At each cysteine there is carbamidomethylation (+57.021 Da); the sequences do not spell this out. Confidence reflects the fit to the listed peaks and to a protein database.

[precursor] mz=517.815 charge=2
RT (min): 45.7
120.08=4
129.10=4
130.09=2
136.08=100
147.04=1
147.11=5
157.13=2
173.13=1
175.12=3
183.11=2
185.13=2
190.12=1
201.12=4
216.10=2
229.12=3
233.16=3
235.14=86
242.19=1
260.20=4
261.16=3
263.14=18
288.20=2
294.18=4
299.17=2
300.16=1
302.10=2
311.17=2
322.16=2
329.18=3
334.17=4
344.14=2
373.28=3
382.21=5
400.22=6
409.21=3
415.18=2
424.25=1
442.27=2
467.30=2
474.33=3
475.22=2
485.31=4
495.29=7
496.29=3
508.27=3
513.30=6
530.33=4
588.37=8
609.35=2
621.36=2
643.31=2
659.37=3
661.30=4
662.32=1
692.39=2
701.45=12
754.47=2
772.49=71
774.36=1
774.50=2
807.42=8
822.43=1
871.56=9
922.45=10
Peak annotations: Y immonium at 136.08; a2 at 235.14; y7 at 772.49; b2 at 263.14; y6 at 701.45; y8 at 871.56; y5 at 588.37; internal-ALNT at 400.22; y1 at 147.11; b3 at 334.17; y2 at 260.20; y1-H2O at 129.10; y3 at 373.28; y4 at 474.33; internal-LNT at 329.18; internal-AL-CO at 157.13; internal-LNT-H2O at 311.17; y1-NH3 at 130.09; internal-AL at 185.13; internal-NT at 216.10; y7-H2O at 754.47; internal-ALN at 299.17; y2-H2O at 242.19
Candidate sequences:
  YVALNTLLK 99%
Mods: none | Formula: C49H83N11O13 | Theoretical neutral mass: 1033.6172 Da | Intensity explained: 74% | Organism: Caenorhabditis elegans | Order not fixed by the main ion series: none

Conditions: The biological material was derived from Caenorhabditis elegans. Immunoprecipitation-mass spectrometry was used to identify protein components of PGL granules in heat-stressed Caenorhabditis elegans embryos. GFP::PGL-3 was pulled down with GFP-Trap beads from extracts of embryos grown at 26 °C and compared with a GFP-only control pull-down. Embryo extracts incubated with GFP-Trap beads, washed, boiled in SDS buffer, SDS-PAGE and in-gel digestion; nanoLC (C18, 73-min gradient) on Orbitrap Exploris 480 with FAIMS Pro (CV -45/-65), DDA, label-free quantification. Recorded for this sample: material: embryos; treatment: heat stress (26 °C); extract: GFP-Trap immunoprecipitation. The proteins had been digested by trypsin. Note that the data were acquired on Orbitrap Exploris 480 with HCD fragmentation.